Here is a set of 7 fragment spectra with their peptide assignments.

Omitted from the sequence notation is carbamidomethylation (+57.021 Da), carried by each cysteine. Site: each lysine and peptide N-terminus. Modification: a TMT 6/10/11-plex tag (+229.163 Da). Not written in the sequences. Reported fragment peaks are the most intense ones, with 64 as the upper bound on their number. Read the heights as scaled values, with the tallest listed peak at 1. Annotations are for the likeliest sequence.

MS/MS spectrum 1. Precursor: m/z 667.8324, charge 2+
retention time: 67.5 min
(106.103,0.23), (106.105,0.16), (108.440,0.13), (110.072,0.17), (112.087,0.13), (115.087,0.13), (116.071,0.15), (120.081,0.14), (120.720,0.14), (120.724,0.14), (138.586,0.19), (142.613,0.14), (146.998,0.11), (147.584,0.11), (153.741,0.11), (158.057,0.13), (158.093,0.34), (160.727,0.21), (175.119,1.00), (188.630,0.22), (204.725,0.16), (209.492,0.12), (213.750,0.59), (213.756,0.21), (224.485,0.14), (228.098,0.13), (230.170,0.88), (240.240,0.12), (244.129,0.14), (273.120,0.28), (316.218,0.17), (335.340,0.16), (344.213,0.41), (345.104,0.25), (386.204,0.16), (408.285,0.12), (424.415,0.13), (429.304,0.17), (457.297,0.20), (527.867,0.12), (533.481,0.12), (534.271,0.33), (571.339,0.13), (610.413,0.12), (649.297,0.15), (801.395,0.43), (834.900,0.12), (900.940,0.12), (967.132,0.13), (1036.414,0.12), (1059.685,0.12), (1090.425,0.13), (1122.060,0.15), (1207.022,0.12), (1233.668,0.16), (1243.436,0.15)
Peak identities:
112.087 → imm. R-NH3
158.093 → y_1-NH3
175.119 → y_1
230.170 → cleaved tag
273.120 → y_2-NH3
316.218 → a_1
344.213 → b_1
345.104 → NDD internal
386.204 → y_3-NH3
429.304 → a_2
457.297 → b_2
534.271 → y_4
571.339 → b_3
649.297 → y_5
801.395 → b_5
Possible sequences:
1. NINDDMLDR: near certain
Chemical formula: C51[13C]4H92N15[15N]O20S
Precursor error: +0.3 ppm
Intensity explained: 44%
Bond coverage: 6 of 8
Protein: Protein sex-lethal (ssx, O76876)
Species: Drosophila melanogaster

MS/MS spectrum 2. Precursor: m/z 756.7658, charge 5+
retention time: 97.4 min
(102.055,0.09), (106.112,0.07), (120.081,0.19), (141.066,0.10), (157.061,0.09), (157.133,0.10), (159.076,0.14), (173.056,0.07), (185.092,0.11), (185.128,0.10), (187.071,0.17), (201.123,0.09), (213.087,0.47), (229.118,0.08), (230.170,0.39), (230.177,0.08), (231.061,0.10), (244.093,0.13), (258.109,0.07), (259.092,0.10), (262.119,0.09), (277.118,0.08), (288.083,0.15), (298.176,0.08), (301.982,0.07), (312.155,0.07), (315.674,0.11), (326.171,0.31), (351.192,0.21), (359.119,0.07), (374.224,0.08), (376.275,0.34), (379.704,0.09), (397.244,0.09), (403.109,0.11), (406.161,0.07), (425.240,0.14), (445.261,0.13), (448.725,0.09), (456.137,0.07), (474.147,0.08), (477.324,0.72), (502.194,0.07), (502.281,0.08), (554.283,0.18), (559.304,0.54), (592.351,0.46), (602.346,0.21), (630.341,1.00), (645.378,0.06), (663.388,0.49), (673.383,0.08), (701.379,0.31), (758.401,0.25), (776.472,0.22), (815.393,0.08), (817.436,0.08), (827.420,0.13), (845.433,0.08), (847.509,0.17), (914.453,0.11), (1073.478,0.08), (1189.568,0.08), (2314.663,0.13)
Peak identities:
102.055 → imm. E
120.081 → imm. F
141.066 → SA-H2O internal
157.133 → AI-CO internal
159.076 → SA internal
173.056 → GD internal
185.092 → PD-CO internal
185.128 → AI internal
187.071 → AD internal
201.123 → DL-CO internal
213.087 → PD internal
229.118 → DL internal
230.170 → cleaved tag
231.061 → DD internal
244.093 → EN internal
258.109 → AAD internal
259.092 → EE internal
262.119 → NF internal
277.118 → FE internal
288.083 → GDD internal
312.155 → DVP internal
326.171 → PDL internal
359.119 → DAGD internal
374.224 → b_2
376.275 → y_1
403.109 → GDDD internal
406.161 → FEE internal
425.240 → VPDL internal
445.261 → b_3
477.324 → y_2
502.281 → b_4
554.283 → PDLVE internal
559.304 → b_5
592.351 → y_3
602.346 → a_6
630.341 → b_6
645.378 → y_4-H2O
663.388 → y_4
673.383 → a_7
701.379 → b_7
758.401 → b_8
776.472 → y_5
817.436 → a_9
827.420 → b_9-H2O
845.433 → b_9
847.509 → y_6
914.453 → b_10-H2O
1189.568 → b_13
Possible sequences:
1. SGAGGAAGSSAADAGDDDVPDLVENFEEVAIADTK: very likely
Chemical formula: C153[13C]8H253N39[15N]2O63
Precursor error: -3.6 ppm
Intensity explained: 86%
Bond coverage: 15 of 34
Protein: Transcription factor BTF3 (bic, Q7KM15)
Species: Drosophila melanogaster

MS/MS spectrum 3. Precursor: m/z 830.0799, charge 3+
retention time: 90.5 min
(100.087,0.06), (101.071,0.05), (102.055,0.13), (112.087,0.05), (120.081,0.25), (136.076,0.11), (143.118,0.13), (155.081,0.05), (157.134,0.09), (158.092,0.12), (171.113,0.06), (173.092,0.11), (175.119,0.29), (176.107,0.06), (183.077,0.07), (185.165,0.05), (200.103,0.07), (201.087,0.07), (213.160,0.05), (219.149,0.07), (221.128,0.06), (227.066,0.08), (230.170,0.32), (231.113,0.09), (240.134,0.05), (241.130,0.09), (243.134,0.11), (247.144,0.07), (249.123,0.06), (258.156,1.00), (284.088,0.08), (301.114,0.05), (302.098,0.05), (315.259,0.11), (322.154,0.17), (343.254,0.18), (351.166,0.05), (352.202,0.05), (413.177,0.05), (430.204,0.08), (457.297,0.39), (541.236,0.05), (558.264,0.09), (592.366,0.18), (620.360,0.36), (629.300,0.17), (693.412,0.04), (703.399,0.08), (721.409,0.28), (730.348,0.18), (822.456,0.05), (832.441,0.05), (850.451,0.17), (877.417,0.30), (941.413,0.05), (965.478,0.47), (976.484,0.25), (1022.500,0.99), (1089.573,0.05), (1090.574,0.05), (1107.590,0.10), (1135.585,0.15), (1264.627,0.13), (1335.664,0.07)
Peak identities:
101.071 → imm. Q
102.055 → imm. E
112.087 → imm. R-NH3
120.081 → imm. F
136.076 → imm. Y
143.118 → GL-CO internal
155.081 → TA-H2O internal
158.092 → y_1-NH3
171.113 → GL internal
173.092 → TA internal
175.119 → y_1
183.077 → EA-H2O internal
185.165 → IV-CO internal
200.103 → AQ internal
201.087 → EA internal
213.160 → IV internal
219.149 → VF-CO internal
221.128 → FT-CO internal
230.170 → cleaved tag
231.113 → FT-H2O internal
243.134 → LE internal
247.144 → VF internal
249.123 → FT internal
258.156 → y_2-CH4SO
284.088 → EDG-H2O internal
301.114 → QGD internal
302.098 → EDG internal
315.259 → a_1
322.154 → y_2
343.254 → b_1
430.204 → y_4-CH4SO
457.297 → b_2
558.264 → y_5-CH4SO
592.366 → a_3
620.360 → b_3
629.300 → y_6-CH4SO
693.412 → a_4
703.399 → b_4-H2O
721.409 → b_4
730.348 → y_7-CH4SO
822.456 → a_5
832.441 → b_5-H2O
850.451 → b_5
877.417 → y_8-CH4SO
941.413 → y_8
965.478 → b_6
976.484 → y_9-CH4SO
1022.500 → b_7
1089.573 → y_10-CH4SO
1090.574 → y_10-CH4SO isotope
1107.590 → a_8
1135.585 → b_8
1264.627 → b_9
1335.664 → b_10
Possible sequences:
1. LNYTEDGLEAIVFTAQGDM[Oxidation]R: near certain
Chemical formula: C105[13C]4H171N26[15N]O37S
Precursor error: +1.0 ppm
Intensity explained: 93%
Bond coverage: 13 of 19
Protein: Replication factor C subunit 2 (RfC4, P53034)
Species: Drosophila melanogaster

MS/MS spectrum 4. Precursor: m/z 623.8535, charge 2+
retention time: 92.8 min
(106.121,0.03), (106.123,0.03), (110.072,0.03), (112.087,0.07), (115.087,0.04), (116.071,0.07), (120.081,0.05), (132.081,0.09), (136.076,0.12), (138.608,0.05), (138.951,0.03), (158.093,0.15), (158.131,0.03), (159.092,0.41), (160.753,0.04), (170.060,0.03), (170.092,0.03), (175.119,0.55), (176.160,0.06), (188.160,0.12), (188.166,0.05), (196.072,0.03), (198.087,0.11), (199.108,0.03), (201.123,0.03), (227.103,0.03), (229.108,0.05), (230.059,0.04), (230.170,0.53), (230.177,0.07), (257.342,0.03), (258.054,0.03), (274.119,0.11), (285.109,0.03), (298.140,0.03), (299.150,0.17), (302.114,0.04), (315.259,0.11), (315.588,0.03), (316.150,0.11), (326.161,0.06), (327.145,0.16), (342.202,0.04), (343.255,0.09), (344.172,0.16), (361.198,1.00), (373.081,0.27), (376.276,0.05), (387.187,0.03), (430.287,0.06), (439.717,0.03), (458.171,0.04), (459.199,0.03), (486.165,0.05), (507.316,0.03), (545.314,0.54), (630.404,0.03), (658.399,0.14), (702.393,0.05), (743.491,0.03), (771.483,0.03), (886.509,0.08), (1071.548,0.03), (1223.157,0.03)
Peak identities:
112.087 → imm. R-NH3
158.093 → y_1-NH3
159.092 → imm. W
175.119 → y_1
230.170 → cleaved tag
274.119 → DW-CO internal
298.140 → SDL-H2O internal
302.114 → DW internal
315.259 → a_1
316.150 → SDL internal
342.202 → DLL internal
343.255 → b_1
344.172 → y_2-NH3
361.198 → y_2
430.287 → b_2
459.199 → y_3-NH3
545.314 → b_3
630.404 → a_4
658.399 → b_4
702.393 → y_5
743.491 → a_5
771.483 → b_5
886.509 → b_6
Possible sequences:
1. LSDLLDWR: near certain
Chemical formula: C54[13C]4H92N13[15N]O16
Precursor error: +0.3 ppm
Intensity explained: 65%
Bond coverage: 7 of 7
Protein: Glycogen [starch] synthase (Glys, Q9VFC8)
Species: Drosophila melanogaster

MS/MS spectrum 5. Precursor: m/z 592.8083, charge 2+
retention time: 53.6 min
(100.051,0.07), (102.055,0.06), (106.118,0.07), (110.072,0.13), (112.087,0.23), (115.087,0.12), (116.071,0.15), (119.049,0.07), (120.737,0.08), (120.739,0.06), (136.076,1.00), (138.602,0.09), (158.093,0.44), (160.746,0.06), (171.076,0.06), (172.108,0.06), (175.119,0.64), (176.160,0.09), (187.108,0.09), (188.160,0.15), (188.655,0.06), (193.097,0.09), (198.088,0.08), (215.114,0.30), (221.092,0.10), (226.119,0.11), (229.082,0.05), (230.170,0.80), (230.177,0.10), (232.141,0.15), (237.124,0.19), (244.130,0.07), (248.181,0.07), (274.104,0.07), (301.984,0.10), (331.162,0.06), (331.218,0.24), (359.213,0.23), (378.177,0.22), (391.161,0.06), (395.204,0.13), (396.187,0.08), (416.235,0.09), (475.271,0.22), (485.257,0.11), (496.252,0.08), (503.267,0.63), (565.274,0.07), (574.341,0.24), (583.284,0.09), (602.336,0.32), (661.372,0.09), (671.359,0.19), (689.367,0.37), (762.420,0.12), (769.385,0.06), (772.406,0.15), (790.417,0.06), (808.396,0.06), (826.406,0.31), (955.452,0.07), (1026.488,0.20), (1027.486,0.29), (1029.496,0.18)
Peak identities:
102.055 → imm. E
112.087 → imm. R-NH3
136.076 → imm. Y
158.093 → y_1-NH3
175.119 → y_1
187.108 → SV internal
193.097 → YG-CO internal
215.114 → y_2-NH3
221.092 → YG internal
226.119 → GSV-H2O internal
230.170 → cleaved tag
232.141 → y_2
244.130 → GSV internal
331.162 → GSVS internal
331.218 → a_1
359.213 → b_1
378.177 → y_3-NH3
395.204 → y_3
416.235 → b_2
475.271 → a_3
485.257 → b_3-H2O
496.252 → y_4
503.267 → b_3
565.274 → y_5-H2O
574.341 → a_4
583.284 → y_5
602.336 → b_4
661.372 → a_5
671.359 → b_5-H2O
689.367 → b_5
762.420 → a_6
769.385 → y_7
772.406 → b_6-H2O
790.417 → b_6
808.396 → y_8-H2O
826.406 → y_8
Possible sequences:
1. EGSVSTYGR: near certain
Chemical formula: C47[13C]4H82N13[15N]O18
Precursor error: -1.3 ppm
Intensity explained: 74%
Bond coverage: 8 of 8
Protein: Transcription elongation factor SPT5 (Spt5, Q9V460)
Species: Drosophila melanogaster

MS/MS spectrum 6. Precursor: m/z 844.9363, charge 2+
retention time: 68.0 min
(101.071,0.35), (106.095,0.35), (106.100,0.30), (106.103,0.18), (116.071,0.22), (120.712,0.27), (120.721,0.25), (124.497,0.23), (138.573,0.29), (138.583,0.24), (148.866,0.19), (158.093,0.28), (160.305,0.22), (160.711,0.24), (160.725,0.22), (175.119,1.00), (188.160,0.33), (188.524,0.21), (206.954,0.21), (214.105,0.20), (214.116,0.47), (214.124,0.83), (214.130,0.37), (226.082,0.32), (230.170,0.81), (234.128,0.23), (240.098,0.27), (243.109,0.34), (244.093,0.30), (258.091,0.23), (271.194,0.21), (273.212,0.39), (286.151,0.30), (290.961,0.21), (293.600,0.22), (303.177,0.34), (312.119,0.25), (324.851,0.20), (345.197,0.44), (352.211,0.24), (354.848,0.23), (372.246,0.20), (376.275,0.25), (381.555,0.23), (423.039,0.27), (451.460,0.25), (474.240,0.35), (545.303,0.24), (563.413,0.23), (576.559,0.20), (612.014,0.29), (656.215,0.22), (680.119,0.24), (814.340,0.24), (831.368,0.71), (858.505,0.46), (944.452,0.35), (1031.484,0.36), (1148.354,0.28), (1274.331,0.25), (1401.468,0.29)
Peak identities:
101.071 → imm. Q
158.093 → y_1-NH3
175.119 → y_1
230.170 → cleaved tag
286.151 → y_2-NH3
303.177 → y_2
345.197 → b_1
474.240 → b_2
545.303 → y_4
814.340 → b_5-NH3
831.368 → b_5
858.505 → y_7
944.452 → b_6
1031.484 → b_7
Possible sequences:
1. DENQDLSIEIQR: near certain
Chemical formula: C67[13C]4H118N19[15N]O27
Precursor error: +0.0 ppm
Intensity explained: 33%
Bond coverage: 8 of 11
Protein: Mediator of RNA polymerase II transcription subunit 28 (MED28, Q9VBQ9)
Species: Drosophila melanogaster

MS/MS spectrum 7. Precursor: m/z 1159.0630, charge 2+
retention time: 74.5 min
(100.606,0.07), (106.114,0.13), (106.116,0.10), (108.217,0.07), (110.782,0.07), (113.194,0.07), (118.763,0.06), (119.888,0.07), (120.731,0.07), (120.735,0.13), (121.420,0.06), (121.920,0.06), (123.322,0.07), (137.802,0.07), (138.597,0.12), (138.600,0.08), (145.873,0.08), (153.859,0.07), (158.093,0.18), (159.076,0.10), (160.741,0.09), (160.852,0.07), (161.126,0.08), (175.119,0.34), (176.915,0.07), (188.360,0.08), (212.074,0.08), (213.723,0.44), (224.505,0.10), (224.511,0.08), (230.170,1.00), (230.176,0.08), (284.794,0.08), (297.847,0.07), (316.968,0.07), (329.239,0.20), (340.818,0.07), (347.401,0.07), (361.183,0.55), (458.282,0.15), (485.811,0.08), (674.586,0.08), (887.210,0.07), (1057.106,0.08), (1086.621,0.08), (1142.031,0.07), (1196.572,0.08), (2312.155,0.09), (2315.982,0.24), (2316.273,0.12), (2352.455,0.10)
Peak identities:
158.093 → y_1-NH3
175.119 → y_1
230.170 → cleaved tag
329.239 → b_1
361.183 → y_3
458.282 → b_2
1196.572 → b_9
Possible sequences:
1. VENYSTGTDANTLFVDGER: very likely
Chemical formula: C96[13C]4H154N25[15N]O37
Precursor error: +1.8 ppm
Intensity explained: 38%
Bond coverage: 5 of 18
Protein: NuA4 complex subunit EAF3 homolog (MRG15, Q9Y0I1)
Species: Drosophila melanogaster

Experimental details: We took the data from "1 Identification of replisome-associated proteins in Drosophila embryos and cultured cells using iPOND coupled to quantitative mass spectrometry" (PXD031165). Organism: Drosophila melanogaster. The proteins had been digested by trypsin. MS2 fragmentation method: HCD.